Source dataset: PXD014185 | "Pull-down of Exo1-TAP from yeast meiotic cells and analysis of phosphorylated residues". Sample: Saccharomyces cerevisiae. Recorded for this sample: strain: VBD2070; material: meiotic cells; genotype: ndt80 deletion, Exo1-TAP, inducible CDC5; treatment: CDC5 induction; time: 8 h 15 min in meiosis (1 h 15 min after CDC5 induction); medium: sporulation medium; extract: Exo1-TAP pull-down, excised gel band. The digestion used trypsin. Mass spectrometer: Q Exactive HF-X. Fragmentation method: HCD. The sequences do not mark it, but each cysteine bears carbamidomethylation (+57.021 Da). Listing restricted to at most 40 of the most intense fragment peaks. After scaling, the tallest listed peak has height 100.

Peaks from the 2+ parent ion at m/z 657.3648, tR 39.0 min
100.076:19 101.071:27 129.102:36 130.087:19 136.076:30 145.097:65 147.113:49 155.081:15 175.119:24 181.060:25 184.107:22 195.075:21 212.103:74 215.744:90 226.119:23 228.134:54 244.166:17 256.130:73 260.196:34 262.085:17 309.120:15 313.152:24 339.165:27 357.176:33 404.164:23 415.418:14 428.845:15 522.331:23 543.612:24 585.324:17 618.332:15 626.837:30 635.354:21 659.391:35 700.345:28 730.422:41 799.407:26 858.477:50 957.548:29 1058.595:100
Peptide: [Delta:H(2)C(2)]-TQTVQAHYVLK
Estimated confidence: moderate
Annotated peaks: a1 100.076, Imm-Q 101.071, y1-H2O 129.102, y1-NH3 130.087, Imm-Y 136.076, y1 147.113, a2 228.134, b2 256.130, y2 260.196, b3-H2O 339.165, b3 357.176, y4 522.331, y10-NH3++ 585.324, y5 659.391, y6 730.422, y7 858.477, y8 957.548, y9 1058.595